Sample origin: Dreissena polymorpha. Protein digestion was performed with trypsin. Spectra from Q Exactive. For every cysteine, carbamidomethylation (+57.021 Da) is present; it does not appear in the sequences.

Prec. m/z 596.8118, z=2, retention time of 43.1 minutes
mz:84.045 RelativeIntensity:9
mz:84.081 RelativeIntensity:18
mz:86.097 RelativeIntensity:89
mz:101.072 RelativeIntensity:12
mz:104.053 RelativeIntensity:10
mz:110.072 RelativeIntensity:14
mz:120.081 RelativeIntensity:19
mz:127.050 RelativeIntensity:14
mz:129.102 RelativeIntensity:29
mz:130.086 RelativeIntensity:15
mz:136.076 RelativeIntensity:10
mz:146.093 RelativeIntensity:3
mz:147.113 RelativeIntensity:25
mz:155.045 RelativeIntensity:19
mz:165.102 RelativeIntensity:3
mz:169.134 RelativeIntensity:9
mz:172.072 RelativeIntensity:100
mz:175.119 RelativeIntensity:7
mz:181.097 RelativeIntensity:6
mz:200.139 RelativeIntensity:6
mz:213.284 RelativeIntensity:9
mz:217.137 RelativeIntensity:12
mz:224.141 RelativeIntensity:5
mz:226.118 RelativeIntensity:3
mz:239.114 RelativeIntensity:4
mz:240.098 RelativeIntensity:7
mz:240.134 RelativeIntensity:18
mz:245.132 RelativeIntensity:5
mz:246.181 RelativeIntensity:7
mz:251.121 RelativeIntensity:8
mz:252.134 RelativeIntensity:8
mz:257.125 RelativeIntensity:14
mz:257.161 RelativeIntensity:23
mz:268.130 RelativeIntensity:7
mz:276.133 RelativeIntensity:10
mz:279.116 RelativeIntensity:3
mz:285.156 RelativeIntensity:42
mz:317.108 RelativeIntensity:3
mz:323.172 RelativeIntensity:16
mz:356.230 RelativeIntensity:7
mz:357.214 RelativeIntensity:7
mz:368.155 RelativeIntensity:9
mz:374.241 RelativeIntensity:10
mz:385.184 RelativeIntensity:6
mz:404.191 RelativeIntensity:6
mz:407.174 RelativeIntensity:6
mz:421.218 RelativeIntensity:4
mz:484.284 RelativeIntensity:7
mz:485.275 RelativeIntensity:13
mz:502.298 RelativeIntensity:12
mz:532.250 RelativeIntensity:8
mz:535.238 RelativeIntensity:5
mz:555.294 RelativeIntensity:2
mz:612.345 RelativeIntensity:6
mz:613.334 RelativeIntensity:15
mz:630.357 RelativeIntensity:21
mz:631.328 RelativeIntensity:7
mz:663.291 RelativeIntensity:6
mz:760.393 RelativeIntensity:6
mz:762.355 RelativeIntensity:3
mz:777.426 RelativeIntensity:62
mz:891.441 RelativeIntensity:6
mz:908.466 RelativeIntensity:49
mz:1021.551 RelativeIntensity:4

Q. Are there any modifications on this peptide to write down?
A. No, nothing to report.

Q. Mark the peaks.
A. 84.045 [immonium Q-NH3], 84.081 [immonium K-NH3], 86.097 [immonium L/I], 101.072 [immonium Q], 104.053 [immonium M], 120.081 [immonium F], 129.102 [y1-H2O], 130.086 [y1-NH3], 147.113 [y1], 155.045 [b2-NH3], 172.072 [b2], 217.137 [IM-CO internal], 245.132 [IM internal], 246.181 [y2], 251.121 [MF-CO internal], 257.125 [QQ internal], 257.161 [a3], 268.130 [b3-NH3], 276.133 [FQ internal], 279.116 [MF internal], 285.156 [b3], 356.230 [y3-H2O], 357.214 [y3-NH3], 374.241 [y3], 385.184 [QQQ internal], 404.191 [FQQ internal], 407.174 [MFQ internal], 485.275 [y4-NH3], 502.298 [y4], 532.250 [FQQQ internal], 535.238 [MFQQ internal], 613.334 [y5-NH3], 630.357 [y5], 760.393 [y6-NH3], 777.426 [y6], 891.441 [y7-NH3], 908.466 [y7], 1021.551 [y8]

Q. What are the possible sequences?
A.
1) GNIMFQQQVK 99%

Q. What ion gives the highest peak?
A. Ion b2 is the peak at m/z 172.072: the first 2 residues (GN), charge 1+.

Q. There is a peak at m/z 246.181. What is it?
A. mz=246.181; ion=y2; description=the last 2 residues (VK), charge 1+

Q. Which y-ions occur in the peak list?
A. y1, y2, y3, y4, y5, y6, y7 and y8.